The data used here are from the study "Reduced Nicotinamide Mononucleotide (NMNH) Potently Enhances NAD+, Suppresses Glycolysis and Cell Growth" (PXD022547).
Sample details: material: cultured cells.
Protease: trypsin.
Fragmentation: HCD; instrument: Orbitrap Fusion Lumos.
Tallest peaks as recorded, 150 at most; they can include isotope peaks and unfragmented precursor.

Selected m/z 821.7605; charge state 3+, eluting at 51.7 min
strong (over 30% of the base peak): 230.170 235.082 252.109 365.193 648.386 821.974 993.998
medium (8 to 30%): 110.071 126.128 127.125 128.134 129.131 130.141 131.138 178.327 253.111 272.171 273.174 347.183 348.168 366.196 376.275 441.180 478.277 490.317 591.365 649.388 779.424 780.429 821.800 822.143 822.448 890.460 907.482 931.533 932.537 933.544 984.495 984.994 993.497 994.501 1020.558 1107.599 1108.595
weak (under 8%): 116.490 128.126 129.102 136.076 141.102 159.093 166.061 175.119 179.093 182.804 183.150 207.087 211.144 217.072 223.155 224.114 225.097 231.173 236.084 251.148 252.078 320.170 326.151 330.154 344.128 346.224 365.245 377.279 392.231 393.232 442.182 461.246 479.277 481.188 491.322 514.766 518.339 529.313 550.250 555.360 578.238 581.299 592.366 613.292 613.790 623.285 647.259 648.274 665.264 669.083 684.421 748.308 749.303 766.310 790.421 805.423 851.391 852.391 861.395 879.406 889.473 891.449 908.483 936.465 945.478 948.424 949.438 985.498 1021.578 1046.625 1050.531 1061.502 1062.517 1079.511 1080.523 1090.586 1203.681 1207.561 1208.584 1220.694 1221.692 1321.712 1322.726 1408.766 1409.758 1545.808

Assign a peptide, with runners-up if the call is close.
* NHILPPMDHSTISLQMGTNK(tmt) [99%]

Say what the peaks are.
{"376.28": "y1", "490.32": "y2", "591.37": "y3", "648.39": "y4", "779.42": "y5", "907.48": "y6", "1020.56": "y7", "1107.60": "y8", "1220.69": "y9", "1321.71": "y10", "1408.77": "y11", "1545.81": "y12", "993.50": "y16²⁺", "252.11": "b2", "365.19": "b3", "478.28": "b4", "889.47": "y6-H2O", "890.46": "y6-NH3", "1090.59": "y8-NH3", "936.47": "y15-NH3²⁺", "984.50": "y16-H2O²⁺", "984.99": "y16-NH3²⁺", "235.08": "b2-NH3", "347.18": "b3-H2O", "348.17": "b3-NH3", "461.25": "b4-NH3", "613.29": "b11-H2O²⁺", "224.11": "a2", "183.15": "internal LP-CO", "207.09": "internal HS-H2O", "211.14": "internal LP", "223.16": "internal HI-CO", "225.10": "internal HS", "251.15": "internal HI", "326.15": "internal PPM", "344.13": "internal PMD", "441.18": "internal PPMD", "481.19": "internal PMDH", "578.24": "internal PPMDH", "665.26": "internal PPMDHS", "110.07": "imm H", "230.17": "whole tag", "126.13": "tag reporter", "127.13": "tag reporter", "128.13": "tag reporter", "128.13": "tag reporter", "129.13": "tag reporter", "130.14": "tag reporter", "131.14": "tag reporter", "231.17": "whole tag iso1", "236.08": "b2-NH3 iso1", "253.11": "b2 iso1", "366.20": "b3 iso1", "377.28": "y1 iso1", "442.18": "internal PPMD iso1", "479.28": "b4 iso1", "491.32": "y2 iso1", "592.37": "y3 iso1", "613.79": "b11-H2O²⁺ iso1", "649.39": "y4 iso1", "780.43": "y5 iso1", "908.48": "y6 iso1", "985.50": "y16-NH3²⁺ iso1", "994.00": "y16²⁺ iso1", "994.50": "y16²⁺ iso2", "1108.60": "y8 iso1", "1221.69": "y9 iso1", "1322.73": "y10 iso1", "1409.76": "y11 iso1"}

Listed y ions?
y1, y2, y3, y4, y5, y6, y7, y8, y9, y10, y11, y12 and y16.

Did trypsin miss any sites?
No site was missed.